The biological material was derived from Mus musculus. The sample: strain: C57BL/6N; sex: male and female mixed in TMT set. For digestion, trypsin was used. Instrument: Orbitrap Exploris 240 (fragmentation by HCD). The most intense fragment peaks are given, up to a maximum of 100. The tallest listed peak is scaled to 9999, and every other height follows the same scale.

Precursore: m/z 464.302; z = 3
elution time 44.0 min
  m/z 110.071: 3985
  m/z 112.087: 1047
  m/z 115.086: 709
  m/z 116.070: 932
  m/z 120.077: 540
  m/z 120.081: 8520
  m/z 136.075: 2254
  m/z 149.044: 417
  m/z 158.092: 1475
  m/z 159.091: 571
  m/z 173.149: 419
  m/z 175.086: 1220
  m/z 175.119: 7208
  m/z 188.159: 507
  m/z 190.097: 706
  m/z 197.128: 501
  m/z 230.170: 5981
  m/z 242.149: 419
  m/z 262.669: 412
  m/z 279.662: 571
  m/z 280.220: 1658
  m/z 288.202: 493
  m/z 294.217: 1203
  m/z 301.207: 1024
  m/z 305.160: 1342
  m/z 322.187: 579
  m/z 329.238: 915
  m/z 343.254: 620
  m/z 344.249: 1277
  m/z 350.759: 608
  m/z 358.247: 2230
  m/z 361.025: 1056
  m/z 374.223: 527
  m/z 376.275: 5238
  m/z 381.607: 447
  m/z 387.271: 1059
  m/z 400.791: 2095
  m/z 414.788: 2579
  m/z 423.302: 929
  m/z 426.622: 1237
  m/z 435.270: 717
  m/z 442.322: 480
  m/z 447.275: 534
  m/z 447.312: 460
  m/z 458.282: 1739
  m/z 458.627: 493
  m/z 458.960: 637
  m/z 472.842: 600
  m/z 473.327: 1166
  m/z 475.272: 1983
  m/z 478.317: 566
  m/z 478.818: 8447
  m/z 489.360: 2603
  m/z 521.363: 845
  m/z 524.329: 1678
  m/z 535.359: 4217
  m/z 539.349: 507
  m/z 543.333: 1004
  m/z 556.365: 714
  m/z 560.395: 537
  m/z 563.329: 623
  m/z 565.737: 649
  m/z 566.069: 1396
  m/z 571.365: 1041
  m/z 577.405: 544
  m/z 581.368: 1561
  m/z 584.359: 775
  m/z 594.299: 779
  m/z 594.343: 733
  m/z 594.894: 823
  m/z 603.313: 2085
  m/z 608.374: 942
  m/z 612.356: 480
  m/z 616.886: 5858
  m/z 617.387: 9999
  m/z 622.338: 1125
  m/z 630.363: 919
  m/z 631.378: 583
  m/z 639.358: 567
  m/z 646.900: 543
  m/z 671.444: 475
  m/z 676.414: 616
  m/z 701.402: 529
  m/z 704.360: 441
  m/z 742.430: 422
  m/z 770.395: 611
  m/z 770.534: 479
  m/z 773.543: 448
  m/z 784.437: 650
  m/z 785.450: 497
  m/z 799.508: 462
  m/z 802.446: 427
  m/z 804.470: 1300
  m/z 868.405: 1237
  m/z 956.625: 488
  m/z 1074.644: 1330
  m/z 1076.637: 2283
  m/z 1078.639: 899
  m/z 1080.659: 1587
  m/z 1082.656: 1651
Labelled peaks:
* 112.087 = immonium R-NH3
* 120.081 = immonium F
* 158.092 = y1-NH3
* 175.119 = y1
* 230.170 = whole tag
* 294.217 = b1²⁺
* 305.160 = y2-NH3
* 322.187 = y2
* 358.247 = b2²⁺
* 414.788 = b3²⁺
* 435.270 = y3
* 458.627 = prec-NH3³⁺
* 458.960 = prec-NH3³⁺ 13C
* 478.818 = b4²⁺
* 535.359 = b5²⁺
* 563.329 = y4
* 676.414 = y5
* 804.470 = y6
* 956.625 = b4
Peptide matches:
1. [+229.1629]-K[+229.1629]QLQLFR (prob. 0.99)
Theoretical neutral mass: 1389.8862 Da | Bonds covered: 6 of 6 | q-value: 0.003 | Measured neutral mass: 1389.884 Da